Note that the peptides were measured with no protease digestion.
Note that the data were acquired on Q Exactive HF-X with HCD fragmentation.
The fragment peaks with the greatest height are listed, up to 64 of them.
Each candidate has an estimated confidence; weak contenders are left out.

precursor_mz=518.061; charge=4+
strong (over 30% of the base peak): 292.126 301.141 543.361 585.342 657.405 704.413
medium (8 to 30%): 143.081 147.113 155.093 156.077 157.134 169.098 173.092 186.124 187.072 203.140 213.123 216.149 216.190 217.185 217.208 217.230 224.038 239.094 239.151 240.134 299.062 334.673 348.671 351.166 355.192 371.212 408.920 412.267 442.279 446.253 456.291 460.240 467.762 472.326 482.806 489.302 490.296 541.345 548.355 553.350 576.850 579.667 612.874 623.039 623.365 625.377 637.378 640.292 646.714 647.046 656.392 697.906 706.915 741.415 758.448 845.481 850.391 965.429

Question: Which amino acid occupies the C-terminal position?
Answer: Leucine or isoleucine (L/I)

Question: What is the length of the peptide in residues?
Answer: Residues: 19.

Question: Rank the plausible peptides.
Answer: {"AAQKKQKKALESTNARLAL": "99%"}

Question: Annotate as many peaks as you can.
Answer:
b2	143.081
y2	203.140
y7-NH3++	371.212
b11+++	408.920
ARLA internal	412.267
b8++	456.291
y4	472.326
b9-H2O++	482.806
y5	543.361
b10++	548.355
b16+++	585.342
b11++	612.874
b17+++	623.039
b6-H2O	637.378
b18+++	646.714
b18+++ 13C	647.046
b12++	656.392
y6	657.405
b13-H2O++	697.906
b13++	706.915
y7	758.448
y8	845.481

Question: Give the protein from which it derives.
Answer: Large ribosomal subunit protein eL30 (HERILL_LOCUS15231, A0A7R8Z0S0), residues 74 to 92.

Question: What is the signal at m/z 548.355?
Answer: Ion: b10++. m/z: 548.355. Corresponds to the first 10 residues (AAQKKQKKAL), charge 2+.

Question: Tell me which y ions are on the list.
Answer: y2, y4, y5, y6, y7 and y8.

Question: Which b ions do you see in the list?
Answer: b2, b8, b10, b11, b12, b13, b16, b17 and b18.